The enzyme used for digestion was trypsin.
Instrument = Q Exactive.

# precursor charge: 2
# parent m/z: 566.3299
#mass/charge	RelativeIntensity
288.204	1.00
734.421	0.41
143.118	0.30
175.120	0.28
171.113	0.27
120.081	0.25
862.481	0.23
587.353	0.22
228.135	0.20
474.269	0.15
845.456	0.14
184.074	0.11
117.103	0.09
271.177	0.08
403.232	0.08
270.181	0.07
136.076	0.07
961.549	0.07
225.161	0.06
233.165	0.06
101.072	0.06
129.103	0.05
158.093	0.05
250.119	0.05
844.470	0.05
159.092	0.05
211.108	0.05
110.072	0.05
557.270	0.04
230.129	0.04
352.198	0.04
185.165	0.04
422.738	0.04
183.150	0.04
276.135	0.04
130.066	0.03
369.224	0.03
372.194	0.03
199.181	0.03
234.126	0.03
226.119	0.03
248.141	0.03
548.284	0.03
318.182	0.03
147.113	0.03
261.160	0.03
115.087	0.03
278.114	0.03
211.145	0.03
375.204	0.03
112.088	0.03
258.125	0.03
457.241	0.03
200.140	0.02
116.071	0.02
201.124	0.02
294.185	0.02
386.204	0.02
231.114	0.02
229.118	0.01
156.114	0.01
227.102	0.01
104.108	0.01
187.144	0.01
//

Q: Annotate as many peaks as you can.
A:
m/z 175.120: y1
m/z 288.204: y2
m/z 403.232: y3
m/z 474.269: y4
m/z 587.353: y5
m/z 734.421: y6
m/z 862.481: y7
m/z 961.549: y8
m/z 171.113: b2
m/z 270.181: b3
m/z 158.093: y1-17
m/z 271.177: y2-17
m/z 386.204: y3-17
m/z 457.241: y4-17
m/z 845.456: y7-17
m/z 422.738: y7-18(2+)
m/z 143.118: a2
m/z 200.140: internal VQ-28
m/z 201.124: internal DL-28
m/z 228.135: internal VQ
m/z 229.118: internal DL
m/z 233.165: internal FI-28
m/z 248.141: internal QF-28
m/z 261.160: internal FI
m/z 276.135: internal QF
m/z 375.204: internal VQF
m/z 101.072: Imm-Q
m/z 112.088: Imm-R-17
m/z 120.081: Imm-F

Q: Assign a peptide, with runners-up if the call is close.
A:
- GLVQFIADLR - 0.99

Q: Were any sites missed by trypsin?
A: The peptide contains none.

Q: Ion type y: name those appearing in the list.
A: y1, y2, y3, y4, y5, y6, y7 and y8.

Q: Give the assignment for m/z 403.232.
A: Ion: y3. m/z: 403.232. Corresponds to the last 3 residues (DLR), charge 1+.

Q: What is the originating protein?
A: AP-2 complex subunit alpha (NCU03440, Q1K5B2), residues 22 to 31.